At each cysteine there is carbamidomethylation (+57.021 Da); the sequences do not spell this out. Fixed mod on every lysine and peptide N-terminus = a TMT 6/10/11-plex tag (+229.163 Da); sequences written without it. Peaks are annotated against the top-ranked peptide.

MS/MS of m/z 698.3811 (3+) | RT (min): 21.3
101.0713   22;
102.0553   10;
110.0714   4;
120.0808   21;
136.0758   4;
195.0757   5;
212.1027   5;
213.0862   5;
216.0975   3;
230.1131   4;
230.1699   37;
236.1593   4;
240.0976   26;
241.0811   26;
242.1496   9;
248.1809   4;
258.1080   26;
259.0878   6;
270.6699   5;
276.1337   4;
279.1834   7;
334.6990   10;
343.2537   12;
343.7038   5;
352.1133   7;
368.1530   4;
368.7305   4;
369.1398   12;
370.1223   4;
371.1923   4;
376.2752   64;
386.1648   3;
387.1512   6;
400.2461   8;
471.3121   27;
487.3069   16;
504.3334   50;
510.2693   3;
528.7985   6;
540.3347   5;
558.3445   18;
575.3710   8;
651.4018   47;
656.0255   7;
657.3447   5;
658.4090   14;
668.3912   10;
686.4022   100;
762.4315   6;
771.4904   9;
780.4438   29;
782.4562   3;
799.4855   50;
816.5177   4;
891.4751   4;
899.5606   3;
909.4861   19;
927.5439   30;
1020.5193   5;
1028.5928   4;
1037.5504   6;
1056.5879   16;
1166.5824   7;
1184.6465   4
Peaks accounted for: 101.0713 Q immonium; 102.0553 E immonium; 120.0808 F immonium; 216.0975 int(QS); 230.1131 int(QE-CO); 230.1699 intact tag; 240.0976 int(QE-H2O); 242.1496 int(QI); 258.1080 int(QE); 276.1337 int(FQ); 343.2537 b1; 368.1530 int(QEQ-H2O); 369.1398 int(EQE-H2O); 371.1923 int(IQE); 376.2752 y1; 386.1648 int(QEQ); 387.1512 int(EQE); 471.3121 b2; 487.3069 y2-NH3; 504.3334 y2; 510.2693 y6-H2O++; 540.3347 b3-H2O; 558.3445 b3; 651.4018 y3; 658.4090 a4; 668.3912 b4-H2O; 686.4022 b4; 762.4315 y4-H2O; 771.4904 a5; 780.4438 y4; 782.4562 b5-NH3; 799.4855 b5; 891.4751 y5-H2O; 909.4861 y5; 927.5439 b6; 1020.5193 y6-NH3; 1028.5928 a7; 1037.5504 y6; 1056.5879 b7; 1166.5824 y7; 1184.6465 b8
Peptide call: LQSQIQEQEEFQK
Confidence: 0.99
PTMs: only the fixed ones
Theoretical neutral mass: 2092.1206 Da
Precursor mass error: +0.4 ppm
Cleavages seen: 12 of 12
Source protein: Microtubule actin crosslinking factor 1 (MACF1, A0A8V0Z4R2)
Residues: 4717-4729
Species: Gallus gallus

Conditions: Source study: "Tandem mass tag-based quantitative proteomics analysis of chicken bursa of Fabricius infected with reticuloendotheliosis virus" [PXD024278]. Sample from Gallus gallus. Experimental condition: strain: specific-pathogen-free chicken; material: bursa of Fabricius; fraction: 5. Proteins were digested with trypsin. For these measurements the instrument was Q Exactive Plus and fragmentation was done by HCD.